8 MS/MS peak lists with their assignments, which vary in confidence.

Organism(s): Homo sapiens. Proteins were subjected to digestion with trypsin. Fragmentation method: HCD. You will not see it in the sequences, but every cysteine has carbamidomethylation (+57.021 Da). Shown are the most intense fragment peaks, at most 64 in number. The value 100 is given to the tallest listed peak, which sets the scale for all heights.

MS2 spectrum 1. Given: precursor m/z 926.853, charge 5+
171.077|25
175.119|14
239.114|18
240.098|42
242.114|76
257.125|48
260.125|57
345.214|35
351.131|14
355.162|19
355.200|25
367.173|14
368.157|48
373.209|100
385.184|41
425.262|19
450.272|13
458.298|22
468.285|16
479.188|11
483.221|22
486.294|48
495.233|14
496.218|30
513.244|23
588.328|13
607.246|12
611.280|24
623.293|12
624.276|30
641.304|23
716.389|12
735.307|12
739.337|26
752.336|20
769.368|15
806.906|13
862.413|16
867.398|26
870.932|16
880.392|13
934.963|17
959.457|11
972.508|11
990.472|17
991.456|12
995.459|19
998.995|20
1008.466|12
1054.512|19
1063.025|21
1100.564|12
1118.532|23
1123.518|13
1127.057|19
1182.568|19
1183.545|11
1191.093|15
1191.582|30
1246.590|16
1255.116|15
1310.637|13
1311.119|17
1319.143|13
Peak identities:
373.209  b4
242.114  b3-H2O
260.125  b3
257.125  internal-QQ
486.294  b5
385.184  internal-QQQ
345.214  a4
739.337  internal-PEQQQQ
171.077  b2-H2O
355.200  b4-H2O
611.280  internal-PEQQQ
1118.532  y17-NH3²⁺
513.244  internal-QQQQ
458.298  a5
483.221  internal-PEQQ
1063.025  y16²⁺
998.995  y15²⁺
355.162  internal-PEQ
1054.512  y16-NH3²⁺
1182.568  y18-NH3²⁺
425.262  y3
1127.057  y17²⁺
990.472  y15-NH3²⁺
934.963  y14²⁺
468.285  b5-H2O
1246.590  y19-NH3²⁺
862.413  y13-NH3²⁺
870.932  y13²⁺
1191.093  y18²⁺
1255.116  y19²⁺
175.119  y1
588.328  y4
806.906  y12²⁺
1319.143  y20²⁺
1310.637  y20-NH3²⁺
1100.564  y8
716.389  y5
972.508  y7
Possible peptides:
  STAILPEQQQQQQQQQQQQQQQQQQQQQQQQQQYHIR picked at isotope +1 (0.20)
  STAILPEQQ[Deamidated]QQQQQQQQQQQQQQQQQQQQQQQQYHIR (0.05)
  STAILPEQQQ[Deamidated]QQQQQQQQQQQQQQQQQQQQQQQYHIR (0.05)
  STAILPEQQQQQ[Deamidated]QQQQQQQQQQQQQQQQQQQQQYHIR (0.05)

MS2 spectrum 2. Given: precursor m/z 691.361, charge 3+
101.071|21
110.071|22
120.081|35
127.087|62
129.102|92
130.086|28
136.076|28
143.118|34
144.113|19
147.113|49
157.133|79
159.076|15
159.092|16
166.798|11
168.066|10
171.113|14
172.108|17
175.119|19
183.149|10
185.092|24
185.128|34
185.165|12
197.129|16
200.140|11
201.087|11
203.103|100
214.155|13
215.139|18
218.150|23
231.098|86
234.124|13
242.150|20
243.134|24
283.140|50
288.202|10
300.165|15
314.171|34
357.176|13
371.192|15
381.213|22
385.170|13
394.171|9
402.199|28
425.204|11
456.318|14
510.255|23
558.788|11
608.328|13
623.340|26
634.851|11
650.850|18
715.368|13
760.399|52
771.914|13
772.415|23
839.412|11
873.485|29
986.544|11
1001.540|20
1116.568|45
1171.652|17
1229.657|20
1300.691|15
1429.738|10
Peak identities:
129.102  y1-H2O
760.399  y6
147.113  y1
1116.568  y9
314.171  internal-LEA
873.485  y7
402.199  b3
130.086  y1-NH3
136.076  imm. Y
623.340  y5
218.150  y2
510.255  y4
772.415  y13²⁺+i
110.071  imm. H
381.213  y3
101.071  imm. Q
1001.540  y8
1229.657  y10
650.850  y11²⁺
1300.691  y11
371.192  internal-QLE
357.176  internal-IDQ
385.170  b3-NH3
771.914  y13²⁺
715.368  y12²⁺
200.140  y2-H2O
558.788  y9²⁺
1429.738  y12
Possible peptides:
  [Carbamyl]-TEKQLEAIDQLHLEYAK (0.65)
  TEK[Carbamyl]QLEAIDQLHLEYAK (0.30)

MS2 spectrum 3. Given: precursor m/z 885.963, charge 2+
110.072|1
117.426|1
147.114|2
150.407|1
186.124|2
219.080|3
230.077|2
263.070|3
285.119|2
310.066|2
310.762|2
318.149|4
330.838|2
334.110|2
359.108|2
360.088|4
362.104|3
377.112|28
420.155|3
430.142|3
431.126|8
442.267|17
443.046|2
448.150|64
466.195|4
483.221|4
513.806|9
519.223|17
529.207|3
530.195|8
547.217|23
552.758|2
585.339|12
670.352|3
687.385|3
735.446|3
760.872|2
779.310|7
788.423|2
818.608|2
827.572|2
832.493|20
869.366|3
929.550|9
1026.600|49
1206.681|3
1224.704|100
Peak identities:
1224.704  y12
448.150  b4
1026.600  y10
377.112  b3
547.217  b5
832.493  y8
442.267  y4
519.223  a5
585.339  internal-PPPPPV
929.550  y9
513.806  y10²⁺
530.195  b5-NH3
431.126  b4-NH3
360.088  b3-NH3
483.221  b5-CH4SO
318.149  internal-M[Oxidation]AV
1206.681  y12-H2O
735.446  y7
263.070  internal-DM[Oxidation]
529.207  b5-H2O
430.142  b4-H2O
219.080  internal-M[Oxidation]A
420.155  a4
334.110  internal-DM[Oxidation]A
359.108  b3-H2O
230.077  b2
147.114  y1
Possible peptides:
  NDM[Oxidation]AVPTPPPPPVPPTK (0.99)

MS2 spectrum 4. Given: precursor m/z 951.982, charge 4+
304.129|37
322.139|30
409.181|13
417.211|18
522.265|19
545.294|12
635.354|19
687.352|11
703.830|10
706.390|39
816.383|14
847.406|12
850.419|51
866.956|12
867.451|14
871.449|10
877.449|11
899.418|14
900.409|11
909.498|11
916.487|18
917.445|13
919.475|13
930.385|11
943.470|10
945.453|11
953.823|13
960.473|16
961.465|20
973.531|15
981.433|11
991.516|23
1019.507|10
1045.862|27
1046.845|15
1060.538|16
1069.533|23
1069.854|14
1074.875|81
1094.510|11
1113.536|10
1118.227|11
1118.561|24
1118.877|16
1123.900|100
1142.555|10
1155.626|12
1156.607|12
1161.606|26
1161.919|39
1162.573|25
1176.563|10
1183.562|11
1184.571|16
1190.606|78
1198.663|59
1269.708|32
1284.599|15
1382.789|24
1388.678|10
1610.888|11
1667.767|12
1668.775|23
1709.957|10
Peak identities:
1123.900  y28³⁺
1074.875  y27³⁺
1190.606  y30³⁺
304.129  b3-H2O
322.139  b3
1045.862  y26³⁺
1161.606  y29³⁺
991.516  y25³⁺
417.211  b4-H2O
916.487  y15²⁺
867.451  y14²⁺+i
1156.607  y10
866.956  y14²⁺
1388.678  b12
871.449  y29⁴⁺
Possible peptides:
  AYSLFSYNTQGRDNELLVYKERVGEYSLYIGR picked at isotope +1 (0.85)

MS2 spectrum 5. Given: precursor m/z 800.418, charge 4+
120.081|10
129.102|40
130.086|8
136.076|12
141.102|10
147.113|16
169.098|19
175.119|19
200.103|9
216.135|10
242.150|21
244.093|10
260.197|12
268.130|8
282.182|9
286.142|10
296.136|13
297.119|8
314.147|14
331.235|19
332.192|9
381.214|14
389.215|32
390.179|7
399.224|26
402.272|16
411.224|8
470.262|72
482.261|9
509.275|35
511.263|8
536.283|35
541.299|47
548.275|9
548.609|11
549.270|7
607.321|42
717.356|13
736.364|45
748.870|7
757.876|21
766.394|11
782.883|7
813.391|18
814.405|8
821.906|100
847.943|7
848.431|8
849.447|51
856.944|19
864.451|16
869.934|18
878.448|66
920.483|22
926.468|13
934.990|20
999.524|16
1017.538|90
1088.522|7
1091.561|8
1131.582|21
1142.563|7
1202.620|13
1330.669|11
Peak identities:
821.906  b15²⁺
1017.538  y10
470.262  internal-DQII
878.448  b16²⁺
849.447  y8
736.364  y7
607.321  y6
129.102  y1-H2O
509.275  y10²⁺
536.283  y5
389.215  y4
920.483  y9
757.876  b14²⁺
1131.582  y11
242.150  internal-QI
934.990  b17²⁺
169.098  internal-PA
813.391  b15-NH3²⁺
869.934  b16-NH3²⁺
147.113  y1
999.524  b9
314.147  internal-QAN
1202.620  y12
717.356  b6
1330.669  y13
548.609  b15³⁺+i
141.102  internal-PA-CO
120.081  imm. F
244.093  internal-DQ
332.192  y3
200.103  internal-QA
548.275  b15³⁺
282.182  internal-PAL
482.261  internal-PALEA
411.224  internal-PALE
130.086  y1-NH3
814.405  b7
1091.561  b20²⁺
748.870  b14-H2O²⁺
390.179  internal-AFGN
Possible peptides:
  [Carbamyl]-SKKDQSPGKGTLEDQIIQANPALEAFGNAK (0.99)

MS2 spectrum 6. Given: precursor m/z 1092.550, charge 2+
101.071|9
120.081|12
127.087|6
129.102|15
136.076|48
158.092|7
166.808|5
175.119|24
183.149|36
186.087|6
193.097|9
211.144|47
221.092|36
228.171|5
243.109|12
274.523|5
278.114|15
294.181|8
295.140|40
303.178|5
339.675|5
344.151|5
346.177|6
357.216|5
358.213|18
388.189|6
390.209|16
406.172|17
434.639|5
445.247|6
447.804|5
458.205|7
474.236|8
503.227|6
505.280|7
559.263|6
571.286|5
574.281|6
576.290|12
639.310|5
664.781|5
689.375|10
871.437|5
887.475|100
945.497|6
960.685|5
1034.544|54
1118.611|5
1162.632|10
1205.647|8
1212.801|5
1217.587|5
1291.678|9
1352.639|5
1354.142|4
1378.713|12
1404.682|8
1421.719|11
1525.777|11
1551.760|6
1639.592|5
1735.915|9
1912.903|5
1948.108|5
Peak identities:
887.475  y8
1034.544  y9
136.076  imm. Y
211.144  internal-PL
183.149  internal-PL-CO
221.092  b2
175.119  y1
358.213  internal-PLF
406.172  b4
390.209  y4
278.114  b3
576.290  y5
120.081  imm. F
243.109  internal-GGQ
1421.719  y12
689.375  y6
193.097  a2
101.071  imm. Q
1404.682  y12-NH3
1205.647  y10
158.092  y1-NH3
186.087  internal-GQ
559.263  y5-NH3
1551.760  y13-NH3
503.227  b5
346.177  internal-FPT
445.247  internal-PLFS
303.178  y3
Possible peptides:
  YGGQPLFSEK[Carbamyl]FPTLWSGAR (0.55)
  [Carbamyl]-YGGQPLFSEKFPTLWSGAR (0.45)

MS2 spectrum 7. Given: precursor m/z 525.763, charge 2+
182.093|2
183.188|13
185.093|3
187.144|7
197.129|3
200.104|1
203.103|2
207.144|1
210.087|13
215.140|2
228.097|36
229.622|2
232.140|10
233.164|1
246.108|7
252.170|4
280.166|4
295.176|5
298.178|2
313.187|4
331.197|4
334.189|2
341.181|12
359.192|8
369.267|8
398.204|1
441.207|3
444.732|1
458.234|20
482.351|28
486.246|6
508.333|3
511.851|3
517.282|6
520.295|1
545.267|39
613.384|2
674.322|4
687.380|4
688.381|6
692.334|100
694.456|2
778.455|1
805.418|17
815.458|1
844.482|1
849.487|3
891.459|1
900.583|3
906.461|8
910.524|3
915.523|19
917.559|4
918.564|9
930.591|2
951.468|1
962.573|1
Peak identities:
692.334  y6
545.267  y5
228.097  b2-H2O
458.234  y4
805.418  y7
341.181  b3-H2O
232.140  y2
359.192  b3
906.461  y8
246.108  b2
187.144  internal-TI-CO
674.322  y6-H2O
331.197  a3
441.207  y4-NH3
197.129  internal-TI-H2O
185.093  internal-SP
229.622  y4²⁺
215.140  internal-TI
444.732  y8-H2O²⁺
Possible peptides:
  [Carbamyl]-TTIFSPEGR (0.99)

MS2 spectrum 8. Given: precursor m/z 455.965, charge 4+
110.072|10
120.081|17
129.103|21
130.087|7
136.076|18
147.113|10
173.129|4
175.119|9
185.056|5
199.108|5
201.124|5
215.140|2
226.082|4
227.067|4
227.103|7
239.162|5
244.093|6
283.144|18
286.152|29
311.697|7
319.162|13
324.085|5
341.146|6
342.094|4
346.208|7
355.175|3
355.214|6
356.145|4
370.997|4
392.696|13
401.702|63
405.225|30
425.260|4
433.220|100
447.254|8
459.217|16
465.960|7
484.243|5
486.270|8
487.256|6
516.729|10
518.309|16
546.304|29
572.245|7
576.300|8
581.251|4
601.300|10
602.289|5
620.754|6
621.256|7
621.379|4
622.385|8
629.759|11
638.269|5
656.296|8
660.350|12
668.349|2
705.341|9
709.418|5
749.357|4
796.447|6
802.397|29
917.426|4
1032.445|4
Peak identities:
433.220  b3
401.702  y7²⁺
405.225  a3
546.304  b4
286.152  b2
802.397  y7
129.103  y1-H2O
120.081  imm. F
459.217  y8²⁺
518.309  a4
392.696  y7-H2O²⁺
319.162  y3
660.350  b5
629.759  y11-NH3²⁺
147.113  y1
516.729  y9²⁺
705.341  y6
576.300  y5
447.254  y4
130.087  y1-NH3
227.103  internal-PE
572.245  y10-H2O²⁺
244.093  internal-NE
638.269  y11²⁺
484.243  internal-PEEK
199.108  internal-PE-CO
581.251  y10²⁺
226.082  internal-NE-H2O
917.426  y8
356.145  internal-PEE
1032.445  y9
Possible peptides:
  REFLNEDDPEEKGDK (0.99)